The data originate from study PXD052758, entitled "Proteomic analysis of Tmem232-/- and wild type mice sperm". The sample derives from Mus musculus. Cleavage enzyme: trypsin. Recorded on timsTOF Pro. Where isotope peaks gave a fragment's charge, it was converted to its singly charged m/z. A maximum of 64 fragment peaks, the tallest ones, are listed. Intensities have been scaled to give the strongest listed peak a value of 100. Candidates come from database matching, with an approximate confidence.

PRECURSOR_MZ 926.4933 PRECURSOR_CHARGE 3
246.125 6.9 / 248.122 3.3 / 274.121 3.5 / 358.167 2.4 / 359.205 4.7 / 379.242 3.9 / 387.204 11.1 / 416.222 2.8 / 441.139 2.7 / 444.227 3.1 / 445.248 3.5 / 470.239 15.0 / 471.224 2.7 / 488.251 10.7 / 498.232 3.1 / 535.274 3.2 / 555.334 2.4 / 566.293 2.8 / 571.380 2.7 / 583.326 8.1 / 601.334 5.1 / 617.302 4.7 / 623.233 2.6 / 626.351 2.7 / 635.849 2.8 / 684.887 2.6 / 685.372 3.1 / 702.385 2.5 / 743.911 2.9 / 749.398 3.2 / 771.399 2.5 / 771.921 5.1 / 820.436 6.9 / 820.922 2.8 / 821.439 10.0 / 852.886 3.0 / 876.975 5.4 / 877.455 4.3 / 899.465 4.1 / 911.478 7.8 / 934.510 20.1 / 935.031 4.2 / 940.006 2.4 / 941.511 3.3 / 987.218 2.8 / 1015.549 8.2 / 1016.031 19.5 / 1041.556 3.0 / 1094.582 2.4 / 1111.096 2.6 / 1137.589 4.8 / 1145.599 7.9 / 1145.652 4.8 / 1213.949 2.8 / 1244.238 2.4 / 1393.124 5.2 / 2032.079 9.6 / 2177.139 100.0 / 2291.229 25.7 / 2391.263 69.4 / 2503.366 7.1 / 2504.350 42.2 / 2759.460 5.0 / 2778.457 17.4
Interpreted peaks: y20 (2177.139) | y22 (2391.263) | y23 (2504.350) | b4-H2O (470.239) | b3 (387.204) | b4 (488.251) | y19^2+ (1015.549) | b5-H2O (583.326) | y21^2+ (1145.599) | b7 (911.478) | a2 (246.125) | y16^2+ (820.436) | y17^2+ (876.975) | b5 (601.334) | a3 (359.205) | b2 (274.121) | y12-H2O^2+ (626.351) | y13^2+ (684.887)
Possible identities: {"C[Carbamidomethyl]LITLFYNLVGDVAERPGVVTGLDR": "90%"}
Modified residues: carbamidomethylation on C1
Molecular formula: C124H201N33O37S
Calculated mass: 2776.4582 Da
Precursor mass error: -0.0 ppm
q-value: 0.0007
Source protein: Calaxin (Clxn, Q9D3N2)
Residues: 27-51